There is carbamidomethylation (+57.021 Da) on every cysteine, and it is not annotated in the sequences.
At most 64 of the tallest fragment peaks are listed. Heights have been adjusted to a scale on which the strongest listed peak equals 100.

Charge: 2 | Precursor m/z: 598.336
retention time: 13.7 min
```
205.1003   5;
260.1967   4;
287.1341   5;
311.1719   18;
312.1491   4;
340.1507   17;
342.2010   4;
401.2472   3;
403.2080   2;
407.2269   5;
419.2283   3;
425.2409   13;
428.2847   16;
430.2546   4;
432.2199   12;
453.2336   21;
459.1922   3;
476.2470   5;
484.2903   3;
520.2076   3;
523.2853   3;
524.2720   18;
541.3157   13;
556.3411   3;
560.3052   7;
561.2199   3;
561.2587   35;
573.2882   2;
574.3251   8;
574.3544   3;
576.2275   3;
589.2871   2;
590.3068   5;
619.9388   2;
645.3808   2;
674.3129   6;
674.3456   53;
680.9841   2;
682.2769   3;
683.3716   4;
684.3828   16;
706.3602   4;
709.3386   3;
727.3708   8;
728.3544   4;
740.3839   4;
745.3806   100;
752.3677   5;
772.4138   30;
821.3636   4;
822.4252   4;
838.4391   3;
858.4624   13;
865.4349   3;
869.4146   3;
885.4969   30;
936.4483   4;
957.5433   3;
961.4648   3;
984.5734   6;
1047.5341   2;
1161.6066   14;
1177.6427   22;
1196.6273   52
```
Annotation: y2 at 260.1967, y4 at 428.2847, y5 at 556.3411, y7 at 772.4138, y8 at 885.4969, y9 at 984.5734, y10++ at 541.3157, b3 at 311.1719, b8 at 865.4349, b4-NH3 at 407.2269
Peptide matches: {"NPVLSEQPALK": "99%"}
Formula: C53H90N14O17
Monoisotopic mass: 1194.6608 Da
Explained intensity: 19%
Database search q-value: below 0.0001
From protein: Terpene cyclase/mutase family protein (Amuc_1123, B2UR64)
Residues: 233-243
Observed mass: 1194.657 Da
Order not fixed by the main ion series: S5-E6, L10-K11

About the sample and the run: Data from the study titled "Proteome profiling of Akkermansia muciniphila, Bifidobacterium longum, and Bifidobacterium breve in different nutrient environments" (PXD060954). Source organism: Akkermansia muciniphila ATCC BAA-835. Conditions of this sample: strain: ATCC BAA-835; treatment: monoculture; medium: BHI base medium; material: cell pellet; time: 24 h. enzyme=trypsin. Acquisition was done on timsTOF Pro.